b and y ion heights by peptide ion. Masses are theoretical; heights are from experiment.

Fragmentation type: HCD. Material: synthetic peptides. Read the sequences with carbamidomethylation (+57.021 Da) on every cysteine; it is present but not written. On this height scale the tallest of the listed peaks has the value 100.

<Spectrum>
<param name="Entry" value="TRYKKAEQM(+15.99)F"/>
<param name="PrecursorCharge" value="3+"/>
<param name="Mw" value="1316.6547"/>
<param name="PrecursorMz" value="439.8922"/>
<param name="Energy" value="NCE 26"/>
<m_z>166.086 258.156 275.161 313.122 339.208 374.727 421.219 439.248 441.180 503.277 549.314 576.795</m_z>
<rel_int>32 2 1 6 10 2 2 7 1 42 9 100</rel_int>
<assignment>"y1" "b2" "b4²⁺" "y2" "b5²⁺" "b6²⁺" "b3" "b7²⁺" "y3" "b8²⁺" "b4" "b9²⁺"</assignment>
</Spectrum>

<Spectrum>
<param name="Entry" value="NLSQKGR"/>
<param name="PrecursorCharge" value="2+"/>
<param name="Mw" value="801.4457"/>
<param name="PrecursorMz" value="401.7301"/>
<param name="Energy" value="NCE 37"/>
<m_z>175.119 228.134 232.140 244.651 288.167 315.166 344.709 360.235 488.294 575.326 688.410</m_z>
<rel_int>24 11 18 1 12 1 4 19 17 100 6</rel_int>
<assignment>"y1" "b2" "y2" "y4²⁺" "y5²⁺" "b3" "y6²⁺" "y3" "y4" "y5" "y6"</assignment>
</Spectrum>

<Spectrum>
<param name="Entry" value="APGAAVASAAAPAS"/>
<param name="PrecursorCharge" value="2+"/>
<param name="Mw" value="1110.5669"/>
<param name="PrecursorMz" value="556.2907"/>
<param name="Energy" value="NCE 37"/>
<m_z>106.050 169.097 177.087 226.119 274.140 297.156 345.177 368.193 467.261 538.298 625.330 696.367 767.405 838.442</m_z>
<rel_int>5 91 7 20 100 42 5 18 36 12 11 28 28 9</rel_int>
<assignment>"y1" "b2" "y2" "b3" "y3" "b4" "y4" "b5" "b6" "b7" "b8" "b9" "b10" "b11"</assignment>
</Spectrum>

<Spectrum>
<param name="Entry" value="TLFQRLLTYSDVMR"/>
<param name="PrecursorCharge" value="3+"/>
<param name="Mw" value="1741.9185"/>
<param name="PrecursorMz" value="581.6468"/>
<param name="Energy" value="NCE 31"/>
<m_z>175.119 215.139 306.159 323.687 380.229 385.679 405.228 520.255 607.287 627.337 646.367 691.366 759.451 764.901 770.350 821.443 871.398 973.583</m_z>
<rel_int>8 18 2 2 1 1 8 5 19 2 3 15 6 100 11 5 13 3</rel_int>
<assignment>"y1" "b2" "y2" "b5²⁺" "b6²⁺" "y6²⁺" "y3" "y4" "y5" "y10²⁺" "b5" "y11²⁺" "b6" "y12²⁺" "y6" "y13²⁺" "y7" "b8"</assignment>
</Spectrum>

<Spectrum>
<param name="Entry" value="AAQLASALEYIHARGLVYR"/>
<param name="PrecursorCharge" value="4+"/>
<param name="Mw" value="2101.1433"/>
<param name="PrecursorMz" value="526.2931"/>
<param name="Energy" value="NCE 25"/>
<m_z>136.074 143.081 175.119 271.140 382.232 384.224 416.572 417.751 455.261 459.586 486.280 497.281 520.960 542.293 542.822 549.970 573.649 611.344 613.330 624.354 643.351 654.030 677.709 688.875 726.414 745.417 780.936 824.452 859.970 916.513</m_z>
<rel_int>6 36 2 49 2 16 4 7 7 5 77 28 28 2 18 68 100 61 2 51 2 12 3 70 2 41 22 43 23 4</rel_int>
<assignment>"Imm-Y" "b2" "y1" "b3" "y6²⁺" "b4" "y10³⁺" "y7²⁺" "b5" "y11³⁺" "y8²⁺" "y12³⁺" "y13³⁺" "b6" "y9²⁺" "y14³⁺" "y15³⁺" "y16³⁺" "b7" "y10²⁺" "b18³⁺" "y17³⁺" "y18³⁺" "y11²⁺" "b8" "y12²⁺" "y13²⁺" "y14²⁺" "y15²⁺" "y16²⁺"</assignment>
</Spectrum>

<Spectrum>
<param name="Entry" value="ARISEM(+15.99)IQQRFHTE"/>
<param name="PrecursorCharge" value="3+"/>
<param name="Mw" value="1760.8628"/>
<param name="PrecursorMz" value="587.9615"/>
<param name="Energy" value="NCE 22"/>
<m_z>148.060 249.108 352.673 473.230 473.245 557.304 615.325 688.859 704.340 711.328 757.388 767.870 807.912 817.395 945.454</m_z>
<rel_int>45 63 8 12 12 13 10 24 10 7 100 7 10 13 9</rel_int>
<assignment>"y1" "y2" "b6²⁺" "y7²⁺" "b8²⁺" "b5" "b10²⁺" "b11²⁺" "b6" "y11²⁺" "b12²⁺" "y12²⁺" "b13²⁺" "y6" "y7"</assignment>
</Spectrum>

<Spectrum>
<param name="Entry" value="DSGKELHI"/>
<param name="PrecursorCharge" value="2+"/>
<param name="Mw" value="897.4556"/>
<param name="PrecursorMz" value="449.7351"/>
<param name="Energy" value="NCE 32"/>
<m_z>132.102 203.066 269.161 320.195 348.706 382.245 384.188 388.183 392.222 511.287 517.225 630.309 639.382 696.404 767.368 783.436</m_z>
<rel_int>32 27 100 10 49 20 56 3 100 41 25 55 19 54 32 6</rel_int>
<assignment>"y1" "b2" "y2" "y5²⁺" "y6²⁺" "y3" "b7²⁺" "b4" "y7²⁺" "y4" "b5" "b6" "y5" "y6" "b7" "y7"</assignment>
</Spectrum>

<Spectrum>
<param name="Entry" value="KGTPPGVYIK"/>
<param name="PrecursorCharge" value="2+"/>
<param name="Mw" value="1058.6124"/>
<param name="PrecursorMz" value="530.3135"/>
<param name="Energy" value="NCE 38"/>
<m_z>147.113 186.124 260.197 287.171 319.187 338.705 384.224 387.231 400.719 423.260 437.755 457.261 481.277 522.329 538.298 579.350 637.367 676.403 773.456 800.430 874.503 913.514 931.525</m_z>
<rel_int>39 20 16 13 1 4 1 16 1 17 1 2 1 3 8 7 30 42 100 22 6 8 13</rel_int>
<assignment>"y1" "b2" "y2" "b3" "b7²⁺" "y6²⁺" "b4" "y7²⁺" "b8²⁺" "y3" "y8²⁺" "b9²⁺" "b5" "y4" "b6" "y5" "b7" "y6" "y7" "b8" "y8" "b9" "y9"</assignment>
</Spectrum>

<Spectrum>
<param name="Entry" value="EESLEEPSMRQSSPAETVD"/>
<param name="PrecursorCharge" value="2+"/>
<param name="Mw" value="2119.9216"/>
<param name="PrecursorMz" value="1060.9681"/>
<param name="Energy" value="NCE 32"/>
<m_z>233.113 259.092 334.161 346.124 459.209 463.203 588.251 631.293 717.294 718.325 829.870 1089.517 1188.520 1220.558 1307.590 1403.611 1404.642 1490.643 1533.685 1658.733 1662.728 1787.775</m_z>
<rel_int>15 38 4 22 24 3 16 40 13 9 4 12 9 3 2 10 100 40 19 3 7 4</rel_int>
<assignment>"y2" "b2" "y3" "b3" "b4" "y4" "b5" "y6" "b6" "y7" "b15²⁺" "y10" "b10" "y11" "y12" "b12" "y13" "b13" "y14" "b15" "y15" "b16"</assignment>
</Spectrum>

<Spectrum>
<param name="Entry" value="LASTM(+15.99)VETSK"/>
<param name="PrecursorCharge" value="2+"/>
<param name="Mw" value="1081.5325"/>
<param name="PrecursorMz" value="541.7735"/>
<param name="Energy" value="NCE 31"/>
<m_z>147.113 185.128 234.145 272.160 335.193 355.673 406.197 449.713 464.235 520.244 563.304 710.339 811.387 898.419 969.456</m_z>
<rel_int>18 72 8 9 15 7 11 15 14 4 20 29 20 100 32</rel_int>
<assignment>"y1" "b2" "y2" "b3" "y3" "y6²⁺" "y7²⁺" "y8²⁺" "y4" "b5" "y5" "y6" "y7" "y8" "y9"</assignment>
</Spectrum>

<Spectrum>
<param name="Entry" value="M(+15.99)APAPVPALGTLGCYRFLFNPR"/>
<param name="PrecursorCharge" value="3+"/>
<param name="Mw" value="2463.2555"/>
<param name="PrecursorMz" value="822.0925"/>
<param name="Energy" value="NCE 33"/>
<m_z>175.119 219.080 316.133 387.170 583.291 665.330 721.872 800.906 857.448 892.967 941.493 991.027 1039.554 1075.072 1112.600 1123.599</m_z>
<rel_int>4 21 10 8 4 2 2 13 8 6 100 6 72 6 2 48</rel_int>
<assignment>"y1" "b2" "b3" "b4" "b6" "y10²⁺" "y11²⁺" "y13²⁺" "y14²⁺" "y15²⁺" "y16²⁺" "y17²⁺" "y18²⁺" "y19²⁺" "y8" "y20²⁺"</assignment>
</Spectrum>

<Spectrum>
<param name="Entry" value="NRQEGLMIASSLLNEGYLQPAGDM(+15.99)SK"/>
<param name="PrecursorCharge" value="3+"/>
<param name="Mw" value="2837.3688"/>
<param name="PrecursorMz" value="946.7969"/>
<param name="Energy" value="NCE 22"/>
<m_z>147.113 234.145 271.151 361.163 381.180 425.192 471.745 481.734 496.207 507.263 528.253 550.779 553.229 591.777 594.296 624.266 650.838 656.298 698.358 707.380 713.319 721.319 764.401 769.861 828.922 849.377 857.433 938.965 942.483 948.954 962.461 995.507 1013.520 1059.536 1100.552 1125.525 1182.546 1303.123 1311.589 1413.752 1425.631 1538.716 1656.837</m_z>
<rel_int>2 3 1 3 2 2 2 1 2 4 3 1 9 2 1 2 6 2 6 9 3 100 7 2 19 22 10 21 11 1 21 17 6 41 3 6 18 2 5 6 8 3 1</rel_int>
<assignment>"y1" "y2" "b2" "y7²⁺" "y3" "y8²⁺" "b8²⁺" "y9²⁺" "y4" "b9²⁺" "b4" "b10²⁺" "y5" "y11²⁺" "b11²⁺" "y6" "b12²⁺" "y12²⁺" "b6" "b13²⁺" "y13²⁺" "y7" "b14²⁺" "y14²⁺" "b15²⁺" "y8" "b16²⁺" "b17²⁺" "b8" "y18²⁺" "y9" "b18²⁺" "b9" "b19²⁺" "b10" "y10" "y11" "b24²⁺" "y12" "b13" "y13" "y14" "b15"</assignment>
</Spectrum>